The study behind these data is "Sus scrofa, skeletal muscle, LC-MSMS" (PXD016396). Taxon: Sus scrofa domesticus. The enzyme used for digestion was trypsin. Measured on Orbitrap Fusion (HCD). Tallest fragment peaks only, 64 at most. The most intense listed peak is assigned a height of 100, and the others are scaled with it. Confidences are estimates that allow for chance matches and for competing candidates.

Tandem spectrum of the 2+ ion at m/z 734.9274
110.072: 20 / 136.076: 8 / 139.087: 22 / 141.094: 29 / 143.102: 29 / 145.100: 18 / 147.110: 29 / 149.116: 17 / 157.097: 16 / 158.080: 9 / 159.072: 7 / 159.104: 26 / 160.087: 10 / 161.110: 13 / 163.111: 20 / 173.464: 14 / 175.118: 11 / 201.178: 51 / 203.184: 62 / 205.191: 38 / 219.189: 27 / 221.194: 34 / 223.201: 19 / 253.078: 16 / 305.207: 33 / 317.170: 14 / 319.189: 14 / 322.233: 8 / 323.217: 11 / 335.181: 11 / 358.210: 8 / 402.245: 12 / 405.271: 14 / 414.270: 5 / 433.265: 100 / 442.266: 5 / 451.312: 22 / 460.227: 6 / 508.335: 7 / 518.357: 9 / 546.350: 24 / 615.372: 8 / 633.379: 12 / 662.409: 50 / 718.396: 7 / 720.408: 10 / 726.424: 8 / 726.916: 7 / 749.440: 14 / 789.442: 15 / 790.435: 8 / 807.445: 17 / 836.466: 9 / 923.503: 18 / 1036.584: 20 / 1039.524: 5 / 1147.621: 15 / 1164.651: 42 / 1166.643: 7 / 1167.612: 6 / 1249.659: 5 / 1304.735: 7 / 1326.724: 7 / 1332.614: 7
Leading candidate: [+304.2054]-QISSSPGGK[+304.2054] 0.99
Formula: C49[13C]14H109N17[15N]2O20
Monoisotopic mass: 1467.8507 Da
Bonds covered: 7 of 8
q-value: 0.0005
Order not fixed by the main ion series: P6-G7
Ion assignments:
305.207  tag ion
405.271  a1
433.265  b1
451.312  y1
508.335  y2
518.357  a2
546.350  b2
615.372  b3-H2O
633.379  b3
662.409  y4
720.408  b4
749.440  y5
789.442  b5-H2O
807.445  b5
836.466  y6
923.503  y7
1036.584  y8